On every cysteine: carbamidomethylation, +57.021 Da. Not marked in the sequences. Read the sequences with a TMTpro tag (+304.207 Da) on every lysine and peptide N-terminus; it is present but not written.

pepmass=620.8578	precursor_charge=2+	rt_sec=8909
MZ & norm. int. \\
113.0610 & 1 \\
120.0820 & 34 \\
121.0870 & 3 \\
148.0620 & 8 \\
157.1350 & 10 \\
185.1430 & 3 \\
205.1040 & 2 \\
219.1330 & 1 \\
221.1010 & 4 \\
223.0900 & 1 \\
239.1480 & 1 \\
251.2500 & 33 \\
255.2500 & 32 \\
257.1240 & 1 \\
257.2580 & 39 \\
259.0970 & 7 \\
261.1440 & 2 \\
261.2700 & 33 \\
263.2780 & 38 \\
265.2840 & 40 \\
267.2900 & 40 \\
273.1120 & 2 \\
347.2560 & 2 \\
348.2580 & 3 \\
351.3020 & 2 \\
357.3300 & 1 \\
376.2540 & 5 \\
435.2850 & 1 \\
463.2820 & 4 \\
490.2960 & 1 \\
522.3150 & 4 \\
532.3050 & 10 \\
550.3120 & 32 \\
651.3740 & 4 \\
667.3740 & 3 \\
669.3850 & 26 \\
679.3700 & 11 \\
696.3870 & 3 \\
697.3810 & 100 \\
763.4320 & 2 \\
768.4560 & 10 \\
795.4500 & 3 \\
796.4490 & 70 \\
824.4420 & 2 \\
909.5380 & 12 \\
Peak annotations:
  148.0620 y1
  261.1440 y2
  376.2540 b1
  463.2820 b2
  550.3120 b3
  697.3810 b4
  796.4490 b5
  909.5380 b6
  532.3050 b3-18
  679.3700 b4-18
  348.2580 a1
  435.2850 a2
  522.3150 a3
  669.3850 a4
  768.4560 a5
  120.0820 Imm-F
  121.0870 Imm-F isotope
Plausible peptides:
#1 ASSFVLALE 0.99
PTMs: only the fixed ones | Chemical formula: C51[13C]7H94N10[15N]2O17 | Mass error: -2.0 ppm | Taxon: Cricetulus griseus | Measured neutral mass: 1239.701 Da | Order not shown by the fragments: none

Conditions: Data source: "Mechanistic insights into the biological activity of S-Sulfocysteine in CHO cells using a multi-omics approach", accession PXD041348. The material is from Cricetulus griseus. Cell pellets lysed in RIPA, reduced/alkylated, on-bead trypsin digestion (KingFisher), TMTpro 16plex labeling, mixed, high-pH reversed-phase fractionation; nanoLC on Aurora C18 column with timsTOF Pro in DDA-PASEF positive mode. Sample conditions: run type: fraction series; strain: CHO-K1 GS; material: cells; extract: tryptic peptides, high pH reversed-phase fraction; fraction: fraction 3. Cleaved with trypsin. The instrument in this experiment was timsTOF Pro.